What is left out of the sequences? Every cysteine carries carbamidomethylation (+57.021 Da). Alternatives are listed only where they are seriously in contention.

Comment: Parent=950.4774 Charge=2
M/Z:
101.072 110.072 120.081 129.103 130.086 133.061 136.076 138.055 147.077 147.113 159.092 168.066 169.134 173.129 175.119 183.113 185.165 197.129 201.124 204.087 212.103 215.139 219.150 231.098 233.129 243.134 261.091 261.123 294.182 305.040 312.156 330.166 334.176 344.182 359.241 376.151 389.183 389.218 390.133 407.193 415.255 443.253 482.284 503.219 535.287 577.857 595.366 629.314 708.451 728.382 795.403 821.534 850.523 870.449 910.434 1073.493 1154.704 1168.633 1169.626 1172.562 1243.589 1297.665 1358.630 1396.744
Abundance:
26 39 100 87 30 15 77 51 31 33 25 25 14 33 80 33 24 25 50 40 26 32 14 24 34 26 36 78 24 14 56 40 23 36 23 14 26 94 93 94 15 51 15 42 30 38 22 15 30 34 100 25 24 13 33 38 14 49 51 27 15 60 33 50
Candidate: VTELVDAVYDPYKPYQ (prob. 99%)
Mods: none
Precursor mass error: +5.3 ppm
Share of listed intensity explained: 41%
Backbone bonds with an ion: 12 of 15
Order not shown by the fragments: V1-T2, P11-Y12, P14-Y15
Assigned peaks:
immonium Q	101.072
immonium Y	136.076
y1+	147.077
a2+	173.129
b2-H2O+	183.113
b2+	201.124
b3-H2O+	312.156
b3+	330.166
internal AVY	334.176
internal TEL	344.182
internal YDP	376.151
y3-H2O+	389.183
internal PYK	389.218
y3+	407.193
a4+	415.255
b4+	443.253
y4+	535.287
b7+	728.382
y6+	795.403
y7+	910.434
y8+	1073.493
y9+	1172.562
y10+	1243.589
y11+	1358.630

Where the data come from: This one is from Homo sapiens. Experimental condition: material: kidney tissue; method: LC-MS/MS, Q Exactive HF. Fragmentation used: HCD.